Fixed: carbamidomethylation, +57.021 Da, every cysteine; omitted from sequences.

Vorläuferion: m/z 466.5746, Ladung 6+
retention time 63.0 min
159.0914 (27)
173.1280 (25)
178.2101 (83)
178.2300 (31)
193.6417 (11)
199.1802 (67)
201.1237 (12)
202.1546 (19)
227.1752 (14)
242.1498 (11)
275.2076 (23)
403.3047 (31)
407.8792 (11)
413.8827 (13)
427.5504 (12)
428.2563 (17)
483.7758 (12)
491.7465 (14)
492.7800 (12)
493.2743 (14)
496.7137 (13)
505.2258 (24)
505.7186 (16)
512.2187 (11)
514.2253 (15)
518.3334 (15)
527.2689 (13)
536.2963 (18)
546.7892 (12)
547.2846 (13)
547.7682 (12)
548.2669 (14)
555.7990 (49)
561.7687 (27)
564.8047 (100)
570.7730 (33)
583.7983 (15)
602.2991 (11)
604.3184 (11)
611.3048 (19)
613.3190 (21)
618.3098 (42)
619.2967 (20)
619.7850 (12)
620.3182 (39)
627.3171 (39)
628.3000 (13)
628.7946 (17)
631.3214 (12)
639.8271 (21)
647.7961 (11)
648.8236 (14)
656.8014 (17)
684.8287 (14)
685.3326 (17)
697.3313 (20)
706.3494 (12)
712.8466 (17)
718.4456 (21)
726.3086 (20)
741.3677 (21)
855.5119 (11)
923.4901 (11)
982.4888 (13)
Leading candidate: LIQFHFHWGSLDGQGSEHTVDKKK (confident)
Share of listed intensity explained: 51%; Bond coverage: 13 of 23; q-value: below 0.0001; Protein: Carbonic anhydrase 2 (CA2, P00918); Species: Homo sapiens
Peaks accounted for:
159.0914 (27) <immonium W>
173.1280 (25) <internal SL-CO>
178.2101 (83) <?>
178.2300 (31) <?>
193.6417 (11) <y3-NH3++>
199.1802 (67) <a2>
201.1237 (12) <internal SL>
202.1546 (19) <y3++>
227.1752 (14) <b2>
242.1498 (11) <internal IQ>
275.2076 (23) <y2>
403.3047 (31) <y3>
407.8792 (11) <?>
413.8827 (13) <?>
427.5504 (12) <?>
428.2563 (17) <y7++>
483.7758 (12) <y8-H2O++>
491.7465 (14) <?>
492.7800 (12) <y8++>
493.2743 (14) <?>
496.7137 (13) <?>
505.2258 (24) <?>
505.7186 (16) <?>
512.2187 (11) <?>
514.2253 (15) <?>
518.3334 (15) <y4>
527.2689 (13) <?>
536.2963 (18) <y9++>
546.7892 (12) <?>
547.2846 (13) <?>
547.7682 (12) <?>
548.2669 (14) <?>
555.7990 (49) <y10-H2O++>
561.7687 (27) <?>
564.8047 (100) <y10++>
570.7730 (33) <?>
583.7983 (15) <b9++>
602.2991 (11) <?>
604.3184 (11) <?>
611.3048 (19) <?>
613.3190 (21) <?>
618.3098 (42) <b10-H2O++>
619.2967 (20) <?>
619.7850 (12) <?>
620.3182 (39) <y11-NH3++>
627.3171 (39) <b10++>
628.3000 (13) <?>
628.7946 (17) <?>
631.3214 (12) <?>
639.8271 (21) <?>
647.7961 (11) <?>
648.8236 (14) <y12-NH3++>
656.8014 (17) <?>
684.8287 (14) <?>
685.3326 (17) <?>
697.3313 (20) <?>
706.3494 (12) <y13-NH3++>
712.8466 (17) <?>
718.4456 (21) <y6>
726.3086 (20) <?>
741.3677 (21) <b12++>
855.5119 (11) <y7>
923.4901 (11) <b7>
982.4888 (13) <?>

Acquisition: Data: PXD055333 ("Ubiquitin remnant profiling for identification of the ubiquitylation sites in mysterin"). Sample species: Homo sapiens. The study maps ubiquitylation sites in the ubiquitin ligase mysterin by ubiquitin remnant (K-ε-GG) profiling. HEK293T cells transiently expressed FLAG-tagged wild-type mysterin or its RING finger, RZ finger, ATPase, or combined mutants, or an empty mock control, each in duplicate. Proteolytic enzyme: trypsin. Data were collected with HCD fragmentation on Orbitrap Fusion Lumos.